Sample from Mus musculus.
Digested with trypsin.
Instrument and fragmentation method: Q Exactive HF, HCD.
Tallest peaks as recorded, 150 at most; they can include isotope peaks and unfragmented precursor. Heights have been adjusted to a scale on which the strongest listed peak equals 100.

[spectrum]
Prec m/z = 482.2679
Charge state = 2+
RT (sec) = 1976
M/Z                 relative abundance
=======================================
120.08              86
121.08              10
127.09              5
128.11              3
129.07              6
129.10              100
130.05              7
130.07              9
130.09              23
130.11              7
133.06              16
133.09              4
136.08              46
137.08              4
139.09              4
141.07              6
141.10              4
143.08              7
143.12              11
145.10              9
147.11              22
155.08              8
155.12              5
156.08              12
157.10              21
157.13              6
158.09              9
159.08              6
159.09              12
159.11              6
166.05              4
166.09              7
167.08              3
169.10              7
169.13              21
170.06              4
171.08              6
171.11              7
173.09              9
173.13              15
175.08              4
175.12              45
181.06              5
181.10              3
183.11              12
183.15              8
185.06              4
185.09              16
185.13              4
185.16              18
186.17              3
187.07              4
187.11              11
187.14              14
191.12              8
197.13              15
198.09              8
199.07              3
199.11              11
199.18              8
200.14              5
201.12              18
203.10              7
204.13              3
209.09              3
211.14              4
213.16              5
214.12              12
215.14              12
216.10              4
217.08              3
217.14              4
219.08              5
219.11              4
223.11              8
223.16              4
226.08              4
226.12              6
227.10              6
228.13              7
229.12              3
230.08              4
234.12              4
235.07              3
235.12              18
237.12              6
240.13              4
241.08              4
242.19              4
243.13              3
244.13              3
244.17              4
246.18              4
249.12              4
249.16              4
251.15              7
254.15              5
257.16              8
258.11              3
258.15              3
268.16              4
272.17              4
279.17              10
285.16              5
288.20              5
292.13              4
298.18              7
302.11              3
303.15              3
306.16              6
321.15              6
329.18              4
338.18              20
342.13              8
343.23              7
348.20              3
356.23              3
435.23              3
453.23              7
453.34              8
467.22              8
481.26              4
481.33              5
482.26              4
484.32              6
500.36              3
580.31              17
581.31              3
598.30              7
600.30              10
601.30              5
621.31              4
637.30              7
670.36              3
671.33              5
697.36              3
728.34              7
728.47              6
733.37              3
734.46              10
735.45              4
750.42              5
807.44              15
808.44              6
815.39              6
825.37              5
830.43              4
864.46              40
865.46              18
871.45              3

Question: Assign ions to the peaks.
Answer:
m/z 129.10: a2
m/z 136.08: imm. Y
m/z 137.08: imm. Y 13C
m/z 139.09: b2-H2O
m/z 157.10: b2
m/z 158.09: y1-NH3
m/z 175.12: y1
m/z 214.12: b3
m/z 228.13: internal GGL
m/z 285.16: internal GGGL
m/z 321.15: y2-NH3
m/z 338.18: y2
m/z 467.22: y3
m/z 580.31: y4
m/z 581.31: y4 13C
m/z 750.42: y6
m/z 807.44: y7
m/z 808.44: y7 13C
m/z 864.46: y8
m/z 865.46: y8 13C

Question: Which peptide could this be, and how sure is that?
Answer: VGGGLLEYR
Confidence: very strong, 99%

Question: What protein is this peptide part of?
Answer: Acyl-coenzyme A thioesterase 1 (Acot1, O55137), residues 166 to 174; number of other genes with the same peptide: 3.

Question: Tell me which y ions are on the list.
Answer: y1, y2, y3, y4, y6, y7 and y8.

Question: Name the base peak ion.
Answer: m/z: 129.10 | Ion: a2 | Description: the first 2 residues (VG), charge 1+, minus CO